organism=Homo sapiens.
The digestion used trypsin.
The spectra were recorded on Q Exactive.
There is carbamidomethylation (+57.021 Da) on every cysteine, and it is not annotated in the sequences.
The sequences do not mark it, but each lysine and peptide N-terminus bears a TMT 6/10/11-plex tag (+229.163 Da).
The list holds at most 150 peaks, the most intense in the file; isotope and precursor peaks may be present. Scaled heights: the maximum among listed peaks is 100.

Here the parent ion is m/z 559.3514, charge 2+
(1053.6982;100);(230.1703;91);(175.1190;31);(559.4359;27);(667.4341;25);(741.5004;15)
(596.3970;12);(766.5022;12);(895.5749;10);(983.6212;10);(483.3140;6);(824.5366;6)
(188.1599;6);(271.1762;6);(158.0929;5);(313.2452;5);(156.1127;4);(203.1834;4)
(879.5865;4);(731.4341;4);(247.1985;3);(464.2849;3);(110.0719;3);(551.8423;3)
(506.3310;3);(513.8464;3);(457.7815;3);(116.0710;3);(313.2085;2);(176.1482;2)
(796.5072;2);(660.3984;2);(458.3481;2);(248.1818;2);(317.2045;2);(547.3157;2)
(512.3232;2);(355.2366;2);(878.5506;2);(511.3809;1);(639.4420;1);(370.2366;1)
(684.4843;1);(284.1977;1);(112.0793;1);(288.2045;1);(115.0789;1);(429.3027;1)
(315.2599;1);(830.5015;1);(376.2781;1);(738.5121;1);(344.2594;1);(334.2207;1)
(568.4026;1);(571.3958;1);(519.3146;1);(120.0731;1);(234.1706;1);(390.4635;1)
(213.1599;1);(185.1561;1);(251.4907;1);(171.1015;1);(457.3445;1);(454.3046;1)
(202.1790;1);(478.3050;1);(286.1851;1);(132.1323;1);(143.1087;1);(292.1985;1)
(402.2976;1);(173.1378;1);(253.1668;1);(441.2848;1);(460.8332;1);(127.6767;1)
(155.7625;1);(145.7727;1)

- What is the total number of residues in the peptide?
  Its length is 8 residues.

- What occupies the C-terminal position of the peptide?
  The residue is arginine (R).

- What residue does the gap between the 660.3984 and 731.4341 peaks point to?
  A gap of 71.0357 fits alanine (A), residue mass 71.0371.

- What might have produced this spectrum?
  M(+15.99)GLLAVLR [almost certain, 99%]

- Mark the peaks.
  175.12 is y1 | 288.20 is y2 | 571.40 is y5 | 684.48 is y6 | 741.50 is y7 | 547.32 is b3 | 660.40 is b4 | 731.43 is b5 | 830.50 is b6 | 158.09 is y1-NH3 | 271.18 is y2-NH3 | 441.28 is y4-NH3 | 483.31 is b3-CH4SO | 596.40 is b4-CH4SO | 667.43 is b5-CH4SO | 766.50 is b6-CH4SO | 879.59 is b7-CH4SO | 519.31 is a3 | 230.17 is cleaved tag

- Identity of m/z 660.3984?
  m/z 660.3984 is identified as b4, representing the first 4 residues (MGLL), charge 1+.

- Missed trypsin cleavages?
  It has none.

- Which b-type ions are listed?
  b3, b4, b5 and b6.